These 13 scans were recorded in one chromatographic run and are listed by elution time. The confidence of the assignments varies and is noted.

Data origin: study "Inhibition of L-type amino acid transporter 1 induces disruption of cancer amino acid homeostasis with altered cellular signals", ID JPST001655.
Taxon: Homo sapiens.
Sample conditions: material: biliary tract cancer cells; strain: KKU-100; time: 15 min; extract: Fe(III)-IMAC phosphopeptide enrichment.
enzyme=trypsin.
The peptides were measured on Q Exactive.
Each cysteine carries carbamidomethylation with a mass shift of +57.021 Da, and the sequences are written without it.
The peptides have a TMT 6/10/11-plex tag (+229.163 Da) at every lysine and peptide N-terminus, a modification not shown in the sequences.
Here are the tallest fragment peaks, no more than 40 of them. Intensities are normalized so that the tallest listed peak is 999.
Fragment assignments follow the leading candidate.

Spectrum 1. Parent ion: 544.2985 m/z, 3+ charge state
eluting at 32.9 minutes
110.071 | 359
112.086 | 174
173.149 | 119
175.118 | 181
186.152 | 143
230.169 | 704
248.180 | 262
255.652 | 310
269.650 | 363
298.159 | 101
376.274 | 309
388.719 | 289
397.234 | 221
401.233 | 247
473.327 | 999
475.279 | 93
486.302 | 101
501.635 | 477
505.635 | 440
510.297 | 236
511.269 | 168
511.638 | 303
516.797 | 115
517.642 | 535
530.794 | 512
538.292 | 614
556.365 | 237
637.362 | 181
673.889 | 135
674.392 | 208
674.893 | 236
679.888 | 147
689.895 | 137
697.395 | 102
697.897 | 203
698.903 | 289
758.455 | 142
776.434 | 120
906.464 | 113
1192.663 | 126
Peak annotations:
- y1 +K, 376.274
- y2 +P, 473.327
- b3 +GGG, 401.233
- b4 +H, 538.292
- b4(2+), 269.650
- b5 +V, 637.362
- b6(2+) +R, 397.234
- y3-H3PO4, 556.365
- b6-NH3, 776.434
- b6-NH3(2+), 388.719
- b9-H3PO4(2+), 530.794
- a4, 510.297
- parent-H3PO4(3+), 511.638
- H immonium, 110.071
- R-NH3 immonium, 112.086
- intact tag, 230.169
Peptide matches:
- GGGHVRPST[Phospho]PK: firm
Calculated monoisotopic mass: 1629.8758 Da
Precursor error: -1.3 ppm
Organism: Homo sapiens
Observed mass: 1629.874 Da

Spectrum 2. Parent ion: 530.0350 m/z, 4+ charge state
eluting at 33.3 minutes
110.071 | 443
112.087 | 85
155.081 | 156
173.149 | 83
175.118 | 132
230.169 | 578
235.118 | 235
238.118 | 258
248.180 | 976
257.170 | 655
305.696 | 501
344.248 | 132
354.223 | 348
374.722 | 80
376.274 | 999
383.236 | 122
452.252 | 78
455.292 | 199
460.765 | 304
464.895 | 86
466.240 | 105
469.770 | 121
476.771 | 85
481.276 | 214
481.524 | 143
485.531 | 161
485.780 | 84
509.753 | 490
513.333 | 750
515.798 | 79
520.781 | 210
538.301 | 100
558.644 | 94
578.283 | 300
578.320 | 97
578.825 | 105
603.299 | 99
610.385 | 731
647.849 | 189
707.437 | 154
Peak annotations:
- y1 +K, 376.274
- y2 +H, 513.333
- y2(2+), 257.170
- y3 +P, 610.385
- y3(2+), 305.696
- y4 +P, 707.437
- y4(2+), 354.223
- b6(2+), 509.753
- b7(2+) +H, 578.283
- b2-H3PO4, 455.292
- b6-H3PO4(2+), 460.765
- int PG, 155.081
- int HP, 235.118
- int PRPD, 466.240
- int PRPDH, 603.299
- H immonium, 110.071
- R-NH3 immonium, 112.087
- intact tag, 230.169
Peptide matches:
- RS[Phospho]PRPDHPGTPPHK: firm
Calculated monoisotopic mass: 2116.1097 Da
Precursor error: +0.6 ppm
Organism: Homo sapiens
Observed mass: 2116.111 Da

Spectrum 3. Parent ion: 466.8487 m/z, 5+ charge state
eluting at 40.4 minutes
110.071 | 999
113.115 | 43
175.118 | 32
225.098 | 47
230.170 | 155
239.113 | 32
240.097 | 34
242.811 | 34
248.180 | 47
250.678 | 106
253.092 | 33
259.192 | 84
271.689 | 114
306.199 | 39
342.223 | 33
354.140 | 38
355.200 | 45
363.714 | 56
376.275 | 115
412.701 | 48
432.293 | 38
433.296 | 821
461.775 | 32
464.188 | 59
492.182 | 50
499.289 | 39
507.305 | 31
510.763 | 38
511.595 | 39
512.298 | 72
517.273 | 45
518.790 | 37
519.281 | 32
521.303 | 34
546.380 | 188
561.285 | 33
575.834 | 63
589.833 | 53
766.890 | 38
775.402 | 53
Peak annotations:
- y1 +K, 376.275
- y2 +G, 433.296
- y3 +L, 546.380
- y4(2+) +H, 342.223
- b2(2+) +RR, 271.689
- b4(2+) +S[Phospho]D, 412.701
- y7-H2O(2+), 518.790
- y7-NH3(2+), 519.281
- b3-H3PO4(2+), 306.199
- b4-H3PO4(2+), 363.714
- b6-H2O(2+), 510.763
- b7-H3PO4(2+), 521.303
- b7-H2O(2+), 561.285
- b8-H3PO4(2+), 589.833
- b11-H3PO4(2+), 775.402
- int DH-CO, 225.098
- int TH, 239.113
- int DH, 253.092
- H immonium, 110.071
- intact tag, 230.170
Peptide matches:
- RRS[Phospho]DLTTHQQDHLGK: firm
Calculated monoisotopic mass: 2329.2058 Da
Precursor error: +0.6 ppm
Organism: Homo sapiens
Observed mass: 2329.207 Da

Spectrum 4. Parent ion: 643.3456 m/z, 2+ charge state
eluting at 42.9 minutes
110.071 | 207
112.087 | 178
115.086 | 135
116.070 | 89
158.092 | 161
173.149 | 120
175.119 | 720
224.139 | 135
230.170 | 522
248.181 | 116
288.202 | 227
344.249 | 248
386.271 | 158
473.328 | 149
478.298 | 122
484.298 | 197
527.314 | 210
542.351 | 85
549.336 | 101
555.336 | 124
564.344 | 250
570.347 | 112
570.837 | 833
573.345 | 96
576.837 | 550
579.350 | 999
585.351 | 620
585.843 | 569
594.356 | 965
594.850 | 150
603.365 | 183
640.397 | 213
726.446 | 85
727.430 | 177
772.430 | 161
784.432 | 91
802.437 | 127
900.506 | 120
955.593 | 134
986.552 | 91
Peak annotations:
- y1 +R, 175.119
- y2 +L, 288.202
- b1 +R, 386.271
- y1-NH3, 158.092
- y8-H3PO4, 802.437
- b3-NH3, 527.314
- b4-NH3, 640.397
- b5-H2O, 726.446
- b5-NH3, 727.430
- b7-H3PO4, 900.506
- parent-H3PO4(2+), 594.356
- R-NH3 immonium, 112.087
- intact tag, 230.170
Peptide matches:
- RSALSSS[Phospho]LR: tentative
- RSALS[Phospho]SSLR: speculative
- RSALSS[Phospho]SLR: speculative
Organism: Homo sapiens
Observed mass: 1284.677 Da

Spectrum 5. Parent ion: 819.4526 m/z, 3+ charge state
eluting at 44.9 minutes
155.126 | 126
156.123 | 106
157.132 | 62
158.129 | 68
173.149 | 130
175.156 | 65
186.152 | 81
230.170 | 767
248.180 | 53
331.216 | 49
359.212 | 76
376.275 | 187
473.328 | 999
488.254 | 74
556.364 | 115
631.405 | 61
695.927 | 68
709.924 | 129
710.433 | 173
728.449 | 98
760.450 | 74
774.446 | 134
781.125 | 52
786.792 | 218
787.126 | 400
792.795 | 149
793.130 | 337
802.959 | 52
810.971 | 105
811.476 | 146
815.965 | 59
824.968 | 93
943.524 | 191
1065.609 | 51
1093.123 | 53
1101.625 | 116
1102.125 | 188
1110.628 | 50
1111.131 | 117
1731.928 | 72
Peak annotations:
- y1 +K, 376.275
- y2 +P, 473.328
- y5 +PGT, 728.449
- b1 +E, 359.212
- b2 +E, 488.254
- b6(2+), 709.924
- b7(2+) +E, 774.446
- y3-H2O, 556.364
- y5-H2O, 710.433
- b8-H3PO4(2+), 815.965
- b11-H3PO4(2+), 943.524
- a1, 331.216
- parent-H3PO4(3+), 786.792
- intact tag, 230.170
- parent-H3PO4(3+) M+1, 787.126
Peptide matches:
- EESKKEET[Phospho]PGTPK: tentative
- EESKKEETPGT[Phospho]PK: speculative
Organism: Homo sapiens
Observed mass: 2455.336 Da

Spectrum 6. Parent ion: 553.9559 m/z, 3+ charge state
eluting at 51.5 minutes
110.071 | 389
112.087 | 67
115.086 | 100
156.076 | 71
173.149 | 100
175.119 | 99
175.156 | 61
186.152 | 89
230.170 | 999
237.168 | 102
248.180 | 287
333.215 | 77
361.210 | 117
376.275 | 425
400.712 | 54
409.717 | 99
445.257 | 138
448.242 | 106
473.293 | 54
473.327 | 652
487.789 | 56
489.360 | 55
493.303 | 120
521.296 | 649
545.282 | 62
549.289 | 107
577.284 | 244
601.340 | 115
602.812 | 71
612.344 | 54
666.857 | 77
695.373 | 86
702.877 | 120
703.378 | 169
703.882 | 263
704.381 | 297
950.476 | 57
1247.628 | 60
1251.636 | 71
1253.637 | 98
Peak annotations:
- y1 +K, 376.275
- y2 +P, 473.327
- y2(2+), 237.168
- b1 +M, 361.210
- b2 +S, 448.242
- b3 +E, 577.284
- y7-H3PO4(2+), 493.303
- y9-H3PO4(2+), 601.340
- b8-H3PO4(2+), 545.282
- a1, 333.215
- a3, 549.289
- parent-H3PO4(3+), 521.296
- R-NH3 immonium, 112.087
- intact tag, 230.170
Peptide matches:
- MSELS[Phospho]SSRPK: tentative
- MSELSS[Phospho]SRPK: speculative
- MSELSSS[Phospho]RPK: speculative
Organism: Homo sapiens
Observed mass: 1658.846 Da

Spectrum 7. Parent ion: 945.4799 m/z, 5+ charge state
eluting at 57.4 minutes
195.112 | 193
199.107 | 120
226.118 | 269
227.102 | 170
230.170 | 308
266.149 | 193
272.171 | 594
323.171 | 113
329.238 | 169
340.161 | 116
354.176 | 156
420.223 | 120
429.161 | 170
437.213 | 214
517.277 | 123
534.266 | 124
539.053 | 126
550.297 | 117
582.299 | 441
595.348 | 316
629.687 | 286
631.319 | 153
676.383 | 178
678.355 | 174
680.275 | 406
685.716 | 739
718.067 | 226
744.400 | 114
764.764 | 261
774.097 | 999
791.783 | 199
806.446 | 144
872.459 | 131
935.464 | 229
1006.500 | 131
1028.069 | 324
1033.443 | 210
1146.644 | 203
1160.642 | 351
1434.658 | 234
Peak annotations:
- y2 +PR, 272.171
- y6, 680.275
- y9 +PQQ, 1033.443
- b1 +V, 329.238
- b13(3+), 629.687
- b15(2+) +PA, 1028.069
- b15(3+), 685.716
- b16(3+) +P, 718.067
- b18(2+) +PA, 1160.642
- b18(3+), 774.097
- b19(3+) +P, 806.446
- y6-H3PO4, 582.299
- y9-H3PO4, 935.464
- y10-H3PO4, 1006.500
- y14-H3PO4, 1434.658
- int PP, 195.112
- int PT, 199.107
- int PQ, 226.118
- int EP, 227.102
- int PAP, 266.149
- int PPQ, 323.171
- int PQN, 340.161
- int PQQ, 354.176
- int PPPQ, 420.223
- int PESD, 429.161
- int PPQN, 437.213
- int PPPPQ, 517.277
- int PPPQN, 534.266
- int PPQNL, 550.297
- int PPPPQN, 631.319
- int PPQNLQ, 678.355
- intact tag, 230.170
Peptide matches:
- VHEPPREDAAPTKPAPPAPPPPQNLQPESDAPQQPGSS[Phospho]PR: good
- VHEPPREDAAPTKPAPPAPPPPQNLQPESDAPQQPGS[Phospho]SPR: speculative
Calculated monoisotopic mass: 4722.3597 Da
Precursor error: +0.7 ppm
Organism: Homo sapiens
Observed mass: 4722.363 Da

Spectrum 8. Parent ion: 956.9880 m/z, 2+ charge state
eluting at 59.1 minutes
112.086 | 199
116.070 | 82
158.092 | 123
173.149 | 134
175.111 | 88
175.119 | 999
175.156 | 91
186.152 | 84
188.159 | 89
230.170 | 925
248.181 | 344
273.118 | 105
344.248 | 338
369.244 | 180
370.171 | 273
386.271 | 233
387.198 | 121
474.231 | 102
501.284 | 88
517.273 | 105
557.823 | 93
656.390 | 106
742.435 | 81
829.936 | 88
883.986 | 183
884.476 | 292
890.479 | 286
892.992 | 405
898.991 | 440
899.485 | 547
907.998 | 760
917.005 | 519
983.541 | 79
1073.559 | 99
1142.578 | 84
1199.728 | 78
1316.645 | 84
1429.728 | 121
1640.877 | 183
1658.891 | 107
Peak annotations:
- y1 +R, 175.119
- y3 +PD, 387.198
- y4 +S, 474.231
- y10, 1073.559
- b1 +R, 386.271
- y1-NH3, 158.092
- y2-NH3, 273.118
- y3-NH3, 370.171
- y11-H3PO4, 1142.578
- y13-H3PO4, 1316.645
- y14-H3PO4, 1429.728
- b4-NH3, 656.390
- b5-H3PO4, 742.435
- b8-H3PO4(2+), 501.284
- b9-H3PO4(2+), 557.823
- b14-H3PO4, 1640.877
- parent-H3PO4(2+), 907.998
- R-NH3 immonium, 112.086
- intact tag, 230.170
Peptide matches:
- RLSSS[Phospho]SATLLNSPDR: good
Calculated monoisotopic mass: 1911.9618 Da
Precursor error: -0.2 ppm
Organism: Homo sapiens
Observed mass: 1911.961 Da

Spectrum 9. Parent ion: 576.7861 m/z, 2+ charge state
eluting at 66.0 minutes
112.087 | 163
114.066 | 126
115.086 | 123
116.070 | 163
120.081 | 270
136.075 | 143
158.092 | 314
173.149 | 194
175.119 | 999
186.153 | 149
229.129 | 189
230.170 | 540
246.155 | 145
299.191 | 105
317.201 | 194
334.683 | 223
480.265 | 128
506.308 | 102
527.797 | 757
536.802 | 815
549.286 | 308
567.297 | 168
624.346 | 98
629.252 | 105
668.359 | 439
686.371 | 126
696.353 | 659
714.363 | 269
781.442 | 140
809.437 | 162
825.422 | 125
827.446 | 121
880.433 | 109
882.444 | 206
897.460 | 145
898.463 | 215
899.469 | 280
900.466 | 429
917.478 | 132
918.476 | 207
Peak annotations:
- y1 +R, 175.119
- y2 +A, 246.155
- y4 +FI, 506.308
- b1 +S, 317.201
- b2 +Y, 480.265
- y1-NH3, 158.092
- y2-NH3, 229.129
- b3-H3PO4, 549.286
- b3-H2O, 629.252
- b4-H3PO4, 696.353
- b5-H3PO4, 809.437
- parent-H3PO4(2+), 527.797
- R-NH3 immonium, 112.087
- F immonium, 120.081
- Y immonium, 136.075
- intact tag, 230.170
Peptide matches:
- SYS[Phospho]FIAR: firm
Calculated monoisotopic mass: 1151.5579 Da
Precursor error: -0.2 ppm
Organism: Homo sapiens
Observed mass: 1151.558 Da

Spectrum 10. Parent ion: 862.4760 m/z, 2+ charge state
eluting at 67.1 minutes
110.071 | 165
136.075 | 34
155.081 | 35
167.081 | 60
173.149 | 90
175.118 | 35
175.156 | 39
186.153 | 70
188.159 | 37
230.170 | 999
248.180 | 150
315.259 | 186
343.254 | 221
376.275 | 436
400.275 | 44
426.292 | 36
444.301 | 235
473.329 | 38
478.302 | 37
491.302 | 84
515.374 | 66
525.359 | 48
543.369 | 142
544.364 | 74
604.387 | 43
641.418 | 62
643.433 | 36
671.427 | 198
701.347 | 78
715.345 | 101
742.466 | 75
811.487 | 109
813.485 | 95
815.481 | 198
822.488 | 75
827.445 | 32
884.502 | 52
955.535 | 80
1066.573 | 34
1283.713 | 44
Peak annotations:
- y1 +K, 376.275
- y2 +D, 491.302
- y3 +L, 604.387
- y5 +PN, 815.481
- b1 +I, 343.254
- b2 +T, 444.301
- b3 +V, 543.369
- b4 +Q, 671.427
- b5 +A, 742.466
- y6-H3PO4, 884.502
- y7-H3PO4, 955.535
- y10-H3PO4, 1283.713
- b2-H2O, 426.292
- b3-H2O, 525.359
- b6-H3PO4, 811.487
- a1, 315.259
- a3, 515.374
- a4, 643.433
- parent-H3PO4(2+), 813.485
- intact tag, 230.170
Peptide matches:
- ITVQAS[Phospho]PNLDK: firm
Calculated monoisotopic mass: 1722.9323 Da
Precursor error: +3.0 ppm
Organism: Homo sapiens
Observed mass: 1722.937 Da

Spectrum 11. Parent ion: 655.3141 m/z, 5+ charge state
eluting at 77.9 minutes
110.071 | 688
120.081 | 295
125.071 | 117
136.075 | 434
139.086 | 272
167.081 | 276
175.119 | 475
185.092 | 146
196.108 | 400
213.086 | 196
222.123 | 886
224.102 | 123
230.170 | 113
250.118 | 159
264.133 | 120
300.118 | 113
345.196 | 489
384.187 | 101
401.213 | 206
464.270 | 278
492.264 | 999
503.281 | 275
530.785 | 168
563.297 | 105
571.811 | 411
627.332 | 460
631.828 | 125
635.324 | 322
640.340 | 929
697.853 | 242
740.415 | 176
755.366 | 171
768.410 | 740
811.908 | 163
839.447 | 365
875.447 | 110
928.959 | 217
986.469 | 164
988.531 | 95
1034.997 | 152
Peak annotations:
- y1 +R, 175.119
- y3 +PE, 401.213
- y5 +PH, 635.324
- y8(2+) +LTR, 503.281
- y9(2+) +H, 571.811
- y10(2+) +H, 640.340
- y11(2+) +D, 697.853
- y12(2+) +D, 755.366
- y13(2+) +L, 811.908
- y15(2+) +SF, 928.959
- y16(2+) +D, 986.469
- y17(2+) +P, 1034.997
- b1 +D, 345.196
- b2 +F, 492.264
- b4 +YL, 768.410
- b5 +A, 839.447
- y3-NH3, 384.187
- y7-NH3, 875.447
- y8-NH3, 988.531
- y9-NH3(2+), 563.297
- y10-NH3(2+), 631.828
- a2, 464.270
- a3, 627.332
- a4, 740.415
- int PD-CO, 185.092
- int PD, 213.086
- int PDS, 300.118
- H immonium, 110.071
- F immonium, 120.081
- Y immonium, 136.075
- intact tag, 230.170
Peptide matches:
- DFYLATS[Phospho]PPDSFLDDHHLTRPHPER: good
- DFYLAT[Phospho]SPPDSFLDDHHLTRPHPER: speculative
Calculated monoisotopic mass: 3271.5291 Da
Precursor error: +1.5 ppm
Organism: Homo sapiens
Observed mass: 3271.534 Da

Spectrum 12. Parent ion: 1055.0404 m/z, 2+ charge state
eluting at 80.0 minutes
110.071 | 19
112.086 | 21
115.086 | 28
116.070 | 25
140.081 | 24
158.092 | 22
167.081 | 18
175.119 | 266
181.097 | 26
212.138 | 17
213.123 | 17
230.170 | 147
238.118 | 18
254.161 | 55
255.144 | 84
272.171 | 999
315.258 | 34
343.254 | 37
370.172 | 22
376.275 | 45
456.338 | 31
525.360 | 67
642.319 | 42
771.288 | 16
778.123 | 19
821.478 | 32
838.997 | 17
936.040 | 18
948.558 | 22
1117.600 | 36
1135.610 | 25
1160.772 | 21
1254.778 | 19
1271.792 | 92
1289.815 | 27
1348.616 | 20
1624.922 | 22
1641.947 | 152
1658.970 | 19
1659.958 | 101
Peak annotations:
- y1 +R, 175.119
- y2 +P, 272.171
- y6, 642.319
- b1 +L, 343.254
- b2 +L, 456.338
- y1-NH3, 158.092
- y2-H2O, 254.161
- y2-NH3, 255.144
- y3-NH3, 370.172
- y11-H3PO4, 1135.610
- b3-H3PO4, 525.360
- a1, 315.258
- R-NH3 immonium, 112.086
- intact tag, 230.170
Peptide matches:
- LLS[Phospho]PRPSLLT[Phospho]PTGDPR: fair
- LLS[Phospho]PRPS[Phospho]LLTPTGDPR: speculative
- LLS[Phospho]PRPSLLTPT[Phospho]GDPR: speculative
Organism: Homo sapiens
Observed mass: 2108.066 Da

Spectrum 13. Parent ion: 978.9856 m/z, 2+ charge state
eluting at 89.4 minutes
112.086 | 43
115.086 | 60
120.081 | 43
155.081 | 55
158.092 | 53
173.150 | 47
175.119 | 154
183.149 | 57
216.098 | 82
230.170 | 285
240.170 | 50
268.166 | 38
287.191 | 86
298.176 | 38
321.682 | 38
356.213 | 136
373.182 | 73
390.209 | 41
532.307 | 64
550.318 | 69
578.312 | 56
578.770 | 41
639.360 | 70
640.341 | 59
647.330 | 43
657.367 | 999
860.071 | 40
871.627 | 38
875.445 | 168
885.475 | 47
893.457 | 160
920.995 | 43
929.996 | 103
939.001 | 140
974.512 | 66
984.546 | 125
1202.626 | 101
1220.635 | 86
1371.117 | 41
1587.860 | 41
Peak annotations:
- y1 +R, 175.119
- y3 +SQ, 390.209
- y6 +GPI, 657.367
- y8 +ID, 885.475
- y9 +V, 984.546
- b1 +G, 287.191
- b4 +SGF, 578.312
- y1-NH3, 158.092
- y3-NH3, 373.182
- y6-H2O, 639.360
- y6-NH3, 640.341
- b2-H2O, 356.213
- b5-H3PO4, 647.330
- b7-H3PO4, 875.445
- b8-H3PO4, 974.512
- b10-H3PO4, 1202.626
- a4, 550.318
- parent-H3PO4(2+), 929.996
- int GP, 155.081
- int SQ, 216.098
- int GPI, 268.166
- int PIS, 298.176
- R-NH3 immonium, 112.086
- F immonium, 120.081
- intact tag, 230.170
Peptide matches:
- GSGFS[Phospho]LDVIDGPISQR: good
- GS[Phospho]GFSLDVIDGPISQR: speculative
Calculated monoisotopic mass: 1955.9557 Da
Precursor error: +0.5 ppm
Organism: Homo sapiens
Observed mass: 1955.957 Da